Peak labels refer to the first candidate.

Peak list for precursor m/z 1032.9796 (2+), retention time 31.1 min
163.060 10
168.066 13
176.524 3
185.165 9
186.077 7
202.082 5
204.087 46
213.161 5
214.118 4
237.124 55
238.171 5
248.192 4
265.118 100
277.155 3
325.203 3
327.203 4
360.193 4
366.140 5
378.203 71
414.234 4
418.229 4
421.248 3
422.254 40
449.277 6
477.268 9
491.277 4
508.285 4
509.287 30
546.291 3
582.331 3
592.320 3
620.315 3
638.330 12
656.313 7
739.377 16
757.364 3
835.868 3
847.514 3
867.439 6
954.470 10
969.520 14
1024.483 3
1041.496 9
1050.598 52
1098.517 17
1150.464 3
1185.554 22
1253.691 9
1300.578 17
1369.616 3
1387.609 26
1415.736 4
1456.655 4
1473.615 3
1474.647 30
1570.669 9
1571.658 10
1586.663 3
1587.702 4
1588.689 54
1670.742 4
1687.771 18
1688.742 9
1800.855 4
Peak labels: y2 +SK(+4) 238.171, y3 +S 325.203, y4 +P 422.254, y5 +S 509.287, y6 +E 638.330, y7 +T 739.377, y8 +Q 867.439, y9 +S 954.470, y10 +S 1041.496, y11 +G 1098.517, y12 +S 1185.554, y13 +D 1300.578, y14 +S 1387.609, y15 +S 1474.647, y16 +N 1588.689, y17 +V 1687.771, y18 +L 1800.855, b2 +TY 265.118, b3 +L 378.203, b4 +V 477.268, y5-18 491.277, y6-18 620.315, y14-18 1369.616, y16-18 1570.669, y16-17 1571.658, y17-17 1670.742, y17-17^2 835.868, b3-18 360.193, a2 237.124, a4 449.277, internal-LV-28 185.165, internal-NS 202.082, internal-LV 213.161, internal-VN 214.118, internal-YL 277.155, internal-LVN 327.203, internal-LVNS 414.234
Peptide call: TYLVNSSDSGSSQTESPSSK(+4) (high, 99%)
Chemical formula: C83H129[2H]4N23O38
Share of listed intensity explained: 74%
Organism: Homo sapiens
Measured neutral mass: 2063.945 Da
Order not shown by the fragments: T1-Y2, S19-K20

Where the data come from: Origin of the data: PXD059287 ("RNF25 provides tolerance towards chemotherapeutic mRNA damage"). The analysed material came from Homo sapiens. Sample conditions: strain: HAP1; material: cells; dose: 5 µM; time: 4 hours; extract: diGly (ubiquitin remnant) peptide enrichment. Peptides were generated by digestion with trypsin. Setup: Q Exactive Plus, HCD.